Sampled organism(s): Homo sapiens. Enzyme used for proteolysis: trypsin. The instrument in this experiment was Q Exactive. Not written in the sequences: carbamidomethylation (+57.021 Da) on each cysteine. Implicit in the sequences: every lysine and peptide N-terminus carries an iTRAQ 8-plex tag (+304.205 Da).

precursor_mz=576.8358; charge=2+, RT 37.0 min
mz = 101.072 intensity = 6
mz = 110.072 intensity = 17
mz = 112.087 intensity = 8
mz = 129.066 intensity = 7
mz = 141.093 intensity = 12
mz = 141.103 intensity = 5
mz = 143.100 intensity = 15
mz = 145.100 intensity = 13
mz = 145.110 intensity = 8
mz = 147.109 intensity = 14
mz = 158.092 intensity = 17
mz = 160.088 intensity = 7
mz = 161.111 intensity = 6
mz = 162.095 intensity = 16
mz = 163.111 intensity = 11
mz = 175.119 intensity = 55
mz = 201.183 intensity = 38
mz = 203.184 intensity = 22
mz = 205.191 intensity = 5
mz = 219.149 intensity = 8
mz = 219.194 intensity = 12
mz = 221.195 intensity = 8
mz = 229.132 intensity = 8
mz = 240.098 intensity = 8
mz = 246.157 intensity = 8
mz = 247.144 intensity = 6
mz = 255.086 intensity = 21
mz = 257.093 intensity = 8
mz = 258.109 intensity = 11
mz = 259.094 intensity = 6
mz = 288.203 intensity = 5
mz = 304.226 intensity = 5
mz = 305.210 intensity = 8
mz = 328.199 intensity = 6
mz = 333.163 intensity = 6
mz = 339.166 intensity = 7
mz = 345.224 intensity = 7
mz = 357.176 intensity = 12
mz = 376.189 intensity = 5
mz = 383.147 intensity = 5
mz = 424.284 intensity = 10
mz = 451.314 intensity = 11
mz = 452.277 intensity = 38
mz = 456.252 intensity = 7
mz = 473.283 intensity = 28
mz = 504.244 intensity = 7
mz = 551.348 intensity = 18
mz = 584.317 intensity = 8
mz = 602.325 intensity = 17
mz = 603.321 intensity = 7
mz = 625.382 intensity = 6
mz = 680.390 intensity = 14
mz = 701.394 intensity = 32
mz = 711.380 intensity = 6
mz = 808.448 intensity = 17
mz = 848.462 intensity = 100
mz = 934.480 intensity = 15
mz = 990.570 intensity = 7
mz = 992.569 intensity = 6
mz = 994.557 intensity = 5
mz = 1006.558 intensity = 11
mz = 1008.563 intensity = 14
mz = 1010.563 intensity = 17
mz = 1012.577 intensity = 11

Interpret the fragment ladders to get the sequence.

The precursor m/z of 576.8358 at charge 2+ translates to a neutral mass of 1151.657 Da.

From a start of water plus a proton (19.018), the y ions read from the C-terminal end:
y1 175.119: +156.101 = R
y2 246.157: +71.038 = A
y3 345.224: +99.067 = V
y4 473.283: +128.059 = Q
y5 602.325: +129.042 = E
y6 701.394: +99.069 = V
End of the y ladder to MH+: 451.27 = F with the terminal +304.21

b ladder as read from the N-terminus, with a proton (1.007) as the base:
b1 452.277: +451.270 = F with the terminal +304.21
b2 551.348: +99.071 = V
b3 680.390: +129.042 = E
b4 808.448: +128.058 = Q
What remains between the final b ion and the whole peptide (MH+, less water)? 326.21 = a stretch of undetermined residues

Peptide matched to the spectrum: FVEQVAR, computed mass 1151.661 Da.

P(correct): 99%
Marked peaks: immonium Q 101.072, immonium R-NH3 112.087, y1-NH3 158.092, y1 175.119, y2-NH3 229.132, y2 246.157, tag ion 305.210, y3-NH3 328.199, int. VEQ-H2O 339.166, y3 345.224, int. VEQ 357.176, a1 424.284, b1 452.277, y4-NH3 456.252, y4 473.283, b2 551.348, y5-H2O 584.317, y5 602.325, b3 680.390, y6 701.394, b4 808.448